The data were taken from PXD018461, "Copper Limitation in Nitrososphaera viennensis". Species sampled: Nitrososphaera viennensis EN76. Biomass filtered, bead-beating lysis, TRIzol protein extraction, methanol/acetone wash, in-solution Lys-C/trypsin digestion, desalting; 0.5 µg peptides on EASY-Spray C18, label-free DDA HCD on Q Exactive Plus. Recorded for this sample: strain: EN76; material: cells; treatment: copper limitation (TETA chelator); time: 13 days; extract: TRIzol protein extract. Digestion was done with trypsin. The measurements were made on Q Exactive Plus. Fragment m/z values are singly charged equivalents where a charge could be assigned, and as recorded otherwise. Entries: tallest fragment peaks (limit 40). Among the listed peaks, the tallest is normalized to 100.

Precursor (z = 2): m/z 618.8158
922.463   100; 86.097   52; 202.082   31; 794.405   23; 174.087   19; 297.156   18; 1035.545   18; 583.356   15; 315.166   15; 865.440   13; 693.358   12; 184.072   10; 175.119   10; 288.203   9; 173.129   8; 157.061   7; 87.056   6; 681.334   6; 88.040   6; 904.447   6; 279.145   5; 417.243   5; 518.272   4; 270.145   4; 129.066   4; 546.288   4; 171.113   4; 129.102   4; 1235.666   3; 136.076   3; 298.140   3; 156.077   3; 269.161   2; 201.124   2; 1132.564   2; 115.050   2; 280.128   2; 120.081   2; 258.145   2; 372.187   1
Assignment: NSIGATFEELR 99%
Mods: none | Elemental formula: C53H85N15O19 | Calculated mass: 1235.6146 Da | Mass error: +2.0 ppm | Matched intensity: 86% | Bond coverage: 9 of 10 | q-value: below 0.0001
Peaks accounted for: [(86.097, "immonium L/I"), (87.056, "a1"), (120.081, "immonium F"), (129.066, "int. GA"), (171.113, "int. IG"), (173.129, "int. SI-CO"), (174.087, "a2"), (175.119, "y1"), (184.072, "b2-H2O"), (201.124, "int. SI"), (202.082, "b2"), (258.145, "int. SIG"), (288.203, "y2"), (297.156, "b3-H2O"), (298.140, "b3-NH3"), (315.166, "b3"), (372.187, "b4"), (417.243, "y3"), (518.272, "y9^2"), (546.288, "y4"), (693.358, "y5"), (794.405, "y6"), (865.440, "y7"), (904.447, "y8-H2O"), (922.463, "y8"), (1035.545, "y9")]